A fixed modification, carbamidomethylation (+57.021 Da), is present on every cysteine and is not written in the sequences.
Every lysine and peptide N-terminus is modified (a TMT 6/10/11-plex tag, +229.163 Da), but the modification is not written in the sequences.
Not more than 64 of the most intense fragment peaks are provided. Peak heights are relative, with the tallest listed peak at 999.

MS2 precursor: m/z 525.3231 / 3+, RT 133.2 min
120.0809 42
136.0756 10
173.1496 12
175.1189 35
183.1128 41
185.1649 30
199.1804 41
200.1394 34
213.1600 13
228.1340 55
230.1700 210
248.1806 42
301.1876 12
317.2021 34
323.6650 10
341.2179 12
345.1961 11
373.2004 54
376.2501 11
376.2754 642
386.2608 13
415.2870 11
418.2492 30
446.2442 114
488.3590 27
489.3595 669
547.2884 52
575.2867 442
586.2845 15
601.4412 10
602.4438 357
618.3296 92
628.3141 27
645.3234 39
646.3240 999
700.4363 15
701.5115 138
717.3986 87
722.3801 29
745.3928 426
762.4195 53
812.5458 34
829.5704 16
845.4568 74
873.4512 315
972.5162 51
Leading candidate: SEEAVQVLIK [weak]; or SEEAVQVLLK [weak]
Fragment matches for the leading candidate: 646.3240: b4 | 489.3595: y2 | 376.2754: y1 | 575.2867: b3 | 745.3928: b5 | 602.4438: y3 | 873.4512: b6 | 230.1700: cleaved tag | 701.5115: y4 | 446.2442: b2 | 618.3296: a4 | 717.3986: a5 | 845.4568: a6 | 228.1340: internal VQ | 547.2884: a3 | 972.5162: b7 | 200.1394: internal VQ-28 | 317.2021: b1 | 812.5458: y5-17 | 185.1649: internal VL-28 | 418.2492: a2 | 628.3141: b4-18 | 829.5704: y5 | 213.1600: internal VL | 341.2179: internal QVL | 415.2870: y5^2

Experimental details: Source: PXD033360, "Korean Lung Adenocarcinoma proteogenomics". Sample organism: Homo sapiens. Recorded for this sample: material: lung tissue; clinical group: never-smoker lung adenocarcinoma without EGFR or ALK alteration; extract: tryptic peptides, high-pH reversed-phase fraction, global proteome; fraction: 12. Proteolytic enzyme: trypsin. Tandem mass spectra were obtained on Q Exactive by means of HCD fragmentation.